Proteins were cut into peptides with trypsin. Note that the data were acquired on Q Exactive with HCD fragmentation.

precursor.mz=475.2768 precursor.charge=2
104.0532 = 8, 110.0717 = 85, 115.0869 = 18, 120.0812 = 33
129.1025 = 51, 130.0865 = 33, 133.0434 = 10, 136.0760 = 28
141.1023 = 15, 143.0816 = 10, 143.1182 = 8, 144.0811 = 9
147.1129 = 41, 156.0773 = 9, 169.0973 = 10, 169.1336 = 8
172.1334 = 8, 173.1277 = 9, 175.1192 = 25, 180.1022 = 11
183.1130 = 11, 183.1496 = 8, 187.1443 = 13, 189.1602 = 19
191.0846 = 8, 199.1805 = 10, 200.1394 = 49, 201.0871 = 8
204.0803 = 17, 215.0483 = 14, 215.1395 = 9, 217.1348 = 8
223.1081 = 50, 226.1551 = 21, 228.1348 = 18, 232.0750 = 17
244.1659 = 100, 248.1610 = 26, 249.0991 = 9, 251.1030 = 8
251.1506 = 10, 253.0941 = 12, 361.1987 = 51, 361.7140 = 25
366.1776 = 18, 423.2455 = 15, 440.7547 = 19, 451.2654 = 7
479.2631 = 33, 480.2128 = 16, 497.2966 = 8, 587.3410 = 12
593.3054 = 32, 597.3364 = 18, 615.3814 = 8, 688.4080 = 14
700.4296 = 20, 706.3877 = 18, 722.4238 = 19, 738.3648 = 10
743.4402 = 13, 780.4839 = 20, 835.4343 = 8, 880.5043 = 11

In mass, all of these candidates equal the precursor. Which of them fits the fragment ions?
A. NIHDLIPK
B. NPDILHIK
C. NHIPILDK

Choice A (NIHDLIPK).

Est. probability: 95%
Peak identities: 244.1659 y2+; 110.0717 imm(H); 129.1025 y1-H2O+; 200.1394 a2+; 147.1129 y1+; 479.2631 IHDL internal; 130.0865 y1-NH3+; 593.3054 b5+; 361.7140 y6++; 226.1551 y2-H2O+; 722.4238 y6+; 366.1776 IHD internal; 228.1348 b2+; 706.3877 b6+